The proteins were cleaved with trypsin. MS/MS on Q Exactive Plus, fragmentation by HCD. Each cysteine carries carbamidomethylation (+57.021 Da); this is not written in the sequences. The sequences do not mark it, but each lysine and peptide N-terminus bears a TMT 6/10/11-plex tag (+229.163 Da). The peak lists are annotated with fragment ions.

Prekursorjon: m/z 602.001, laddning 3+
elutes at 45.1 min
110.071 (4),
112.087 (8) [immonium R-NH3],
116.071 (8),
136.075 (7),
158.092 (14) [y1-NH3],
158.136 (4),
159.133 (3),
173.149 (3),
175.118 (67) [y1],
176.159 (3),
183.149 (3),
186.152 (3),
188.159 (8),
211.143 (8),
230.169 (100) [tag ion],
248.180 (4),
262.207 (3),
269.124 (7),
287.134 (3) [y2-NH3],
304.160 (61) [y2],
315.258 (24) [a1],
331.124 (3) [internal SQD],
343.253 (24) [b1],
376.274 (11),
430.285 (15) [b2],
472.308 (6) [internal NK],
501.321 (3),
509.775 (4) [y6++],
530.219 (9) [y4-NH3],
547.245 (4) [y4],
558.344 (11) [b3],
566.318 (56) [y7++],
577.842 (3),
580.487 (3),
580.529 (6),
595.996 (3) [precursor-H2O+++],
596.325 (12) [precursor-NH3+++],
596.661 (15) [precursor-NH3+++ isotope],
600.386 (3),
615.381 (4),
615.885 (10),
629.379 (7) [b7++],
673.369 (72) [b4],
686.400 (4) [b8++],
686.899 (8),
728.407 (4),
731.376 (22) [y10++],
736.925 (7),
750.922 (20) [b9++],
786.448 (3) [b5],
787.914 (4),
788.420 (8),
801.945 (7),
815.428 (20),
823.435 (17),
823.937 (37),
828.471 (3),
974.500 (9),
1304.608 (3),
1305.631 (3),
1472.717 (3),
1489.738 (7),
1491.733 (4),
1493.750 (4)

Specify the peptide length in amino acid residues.
Residues: 11.

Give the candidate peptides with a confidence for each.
{"LSQDINKNEER": "secure"}

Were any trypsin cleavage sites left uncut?
1; cleavage was missed after K7.

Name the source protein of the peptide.
Lymphocyte cytosolic protein 2 (Lcp2, Q60787), residues 68 to 78 (other genes whose proteins hold it: 1).

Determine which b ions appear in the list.
b1, b2, b3, b4, b5, b7, b8 and b9.